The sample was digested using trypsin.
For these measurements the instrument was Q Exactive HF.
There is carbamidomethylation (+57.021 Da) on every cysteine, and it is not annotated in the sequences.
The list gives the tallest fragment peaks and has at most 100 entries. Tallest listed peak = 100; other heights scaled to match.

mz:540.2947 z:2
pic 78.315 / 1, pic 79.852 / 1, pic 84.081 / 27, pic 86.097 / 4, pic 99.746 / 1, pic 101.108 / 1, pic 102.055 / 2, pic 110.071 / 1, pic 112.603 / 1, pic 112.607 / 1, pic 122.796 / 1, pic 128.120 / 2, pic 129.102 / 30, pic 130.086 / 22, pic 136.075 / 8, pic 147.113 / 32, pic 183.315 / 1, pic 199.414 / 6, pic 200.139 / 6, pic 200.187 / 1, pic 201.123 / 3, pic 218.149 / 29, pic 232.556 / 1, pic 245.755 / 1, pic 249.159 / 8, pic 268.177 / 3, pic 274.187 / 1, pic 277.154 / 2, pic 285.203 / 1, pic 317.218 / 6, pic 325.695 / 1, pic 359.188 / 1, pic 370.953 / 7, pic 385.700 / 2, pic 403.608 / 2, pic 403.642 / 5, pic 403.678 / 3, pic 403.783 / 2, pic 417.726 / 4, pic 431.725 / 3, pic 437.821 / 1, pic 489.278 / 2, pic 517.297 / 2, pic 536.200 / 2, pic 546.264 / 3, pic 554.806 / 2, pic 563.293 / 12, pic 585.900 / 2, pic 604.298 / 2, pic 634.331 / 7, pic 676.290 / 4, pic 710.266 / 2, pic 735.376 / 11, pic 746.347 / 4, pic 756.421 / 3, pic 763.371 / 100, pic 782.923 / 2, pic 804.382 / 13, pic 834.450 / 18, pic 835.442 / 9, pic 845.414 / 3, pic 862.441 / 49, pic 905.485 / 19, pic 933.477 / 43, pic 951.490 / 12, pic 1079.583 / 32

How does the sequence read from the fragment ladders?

From precursor m/z 540.2947 and charge 2+, the neutral mass comes to 1078.575 Da.

y series, C-terminal residue first, counted from water plus a proton (19.018):
y1 147.113: +128.095 = K
y2 218.149: +71.036 = A
y3 317.218: +99.069 = V
y5 517.297: +200.079 = possibly A + E
y? 951.490: +434.193 = an open gap
From the end of the y ladder to the whole peptide (MH+): 128.09 = K

b series, read from the N-terminus, starting from a proton (1.007):
b2 285.203: +284.196 = possibly K + R
b4 563.293: +278.090 = possibly D + Y, or F + M, or M + M(+15.99)
b5 634.331: +71.038 = A
b6 763.371: +129.040 = E
b7 862.441: +99.070 = V
b8 933.477: +71.036 = A
What is left from the last b ion to MH+ less water: 128.09 = K

From b 285.203, y 951.490 and the neutral mass: 156.10 = R

The steps fix KR{278.090}AEVAK, where a mass stands for residues that they leave open.

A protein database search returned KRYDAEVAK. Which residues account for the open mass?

278.090: YD, 278.090 by calculation
Its calculated mass is 1078.577 Da, and the precursor gives 1078.575.

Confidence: secure
Ion assignments: 84.081 K-NH3 immonium, 101.108 a1, 102.055 E immonium, 129.102 y1-H2O, 130.086 y1-NH3, 136.075 Y immonium, 147.113 y1, 200.139 y2-H2O, 201.123 y2-NH3, 218.149 y2, 268.177 b2-NH3, 285.203 b2, 317.218 y3, 431.725 b7²⁺, 517.297 y5, 546.264 b4-NH3, 563.293 b4, 634.331 b5, 735.376 a6, 746.347 b6-NH3, 763.371 b6, 834.450 a7, 845.414 b7-NH3, 862.441 b7, 905.485 a8, 933.477 b8, 951.490 y8, 1079.583 precursor